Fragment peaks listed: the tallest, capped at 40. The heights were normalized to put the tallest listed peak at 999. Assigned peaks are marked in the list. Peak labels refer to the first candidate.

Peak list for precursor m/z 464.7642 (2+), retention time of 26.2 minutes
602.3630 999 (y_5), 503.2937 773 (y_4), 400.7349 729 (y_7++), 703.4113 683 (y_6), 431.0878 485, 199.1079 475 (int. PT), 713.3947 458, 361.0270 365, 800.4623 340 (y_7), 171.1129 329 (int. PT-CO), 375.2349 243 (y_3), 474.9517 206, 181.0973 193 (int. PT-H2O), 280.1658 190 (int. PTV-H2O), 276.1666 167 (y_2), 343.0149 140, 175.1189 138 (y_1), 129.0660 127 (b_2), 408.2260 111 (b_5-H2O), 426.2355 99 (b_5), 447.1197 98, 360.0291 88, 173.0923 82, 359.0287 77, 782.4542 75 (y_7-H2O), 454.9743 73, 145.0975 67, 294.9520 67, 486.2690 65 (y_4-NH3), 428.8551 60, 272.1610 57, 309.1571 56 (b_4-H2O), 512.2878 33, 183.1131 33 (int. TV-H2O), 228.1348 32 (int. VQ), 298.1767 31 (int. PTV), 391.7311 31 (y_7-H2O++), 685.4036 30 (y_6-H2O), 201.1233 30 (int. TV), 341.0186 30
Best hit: GAPTVQVTR, secure
Mods: none | Calculated mass: 927.5138 Da | Backbone bonds with an ion: 7 of 8 | Precursor neutral mass: 927.514 Da

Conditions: The sample is from Homo sapiens. Ions fragmented via HCD.